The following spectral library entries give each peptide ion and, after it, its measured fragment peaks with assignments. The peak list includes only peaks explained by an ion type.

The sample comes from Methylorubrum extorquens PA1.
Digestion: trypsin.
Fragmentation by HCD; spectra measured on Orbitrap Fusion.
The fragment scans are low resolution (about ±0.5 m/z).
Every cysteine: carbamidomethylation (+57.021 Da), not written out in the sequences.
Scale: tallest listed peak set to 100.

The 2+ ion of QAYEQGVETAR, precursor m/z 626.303
136.1; 30 Y immonium
172.1; 13 a2
175.0; 10 y1
182.1; 15 b2-H2O
200.1; 12 b2
246.2; 5 y2
346.1; 6 b3-NH3
347.2; 18 y3
363.2; 9 b3
371.7; 7 y7-H2O^2
474.3; 8 b4-H2O
476.3; 25 y4
575.4; 8 y5
617.3; 100 parent-H2O^2
632.4; 58 y6
633.4; 14 y6 iso1
660.4; 7 b6-NH3
743.5; 9 y7-NH3
760.4; 29 y7
761.4; 8 y7 iso1
871.4; 6 y8-H2O
889.4; 18 y8
890.6; 7 y8 iso1
1052.5; 21 y9
1053.5; 13 y9 iso1
Posterior probability: 99%

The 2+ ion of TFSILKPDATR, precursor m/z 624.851
221.2; 81 a2
249.1; 37 b2
318.1; 60 b3-H2O
336.2; 23 b3
344.1; 13 y6^2
347.2; 24 y3
431.2; 43 b4-H2O
449.2; 13 b4
457.5; 12 y8^2
500.9; 95 y9^2
559.3; 100 y5
560.3; 21 y5 iso1
574.6; 27 y10^2
687.5; 63 y6
688.5; 20 y6 iso1
800.5; 85 y7
913.5; 12 y8
1000.7; 72 y9
1001.8; 15 y9 iso1
Posterior probability: 99%

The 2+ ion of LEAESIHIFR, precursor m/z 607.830
175.0; 21 y1
215.2; 82 a2
243.1; 65 b2
296.2; 12 b3-H2O
314.1; 25 b3
322.2; 37 y2
386.7; 23 y6^2
435.3; 13 y3
443.4; 18 b4
451.2; 12 y7^2
486.8; 86 y8^2
572.4; 68 y4
573.4; 11 y4 iso1
685.7; 13 y5
772.5; 52 y6
773.6; 19 y6 iso1
901.6; 47 y7
902.6; 16 y7 iso1
972.7; 100 y8
973.6; 17 y8 iso1
Posterior probability: 99%

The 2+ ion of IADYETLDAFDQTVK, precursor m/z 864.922
136.2; 40 Y immonium
147.1; 17 y1
157.1; 24 a2
185.1; 38 b2
246.1; 20 y2
300.0; 76 b3
435.3; 23 a4
590.4; 29 y5
675.3; 33 b6-H2O
693.6; 21 b6
808.5; 64 y7
809.5; 31 y7 iso1
923.5; 100 y8
924.5; 63 y8 iso1
1036.6; 43 y9
1037.6; 24 y9 iso1
1137.6; 44 y10
1266.5; 38 y11
Posterior probability: 99%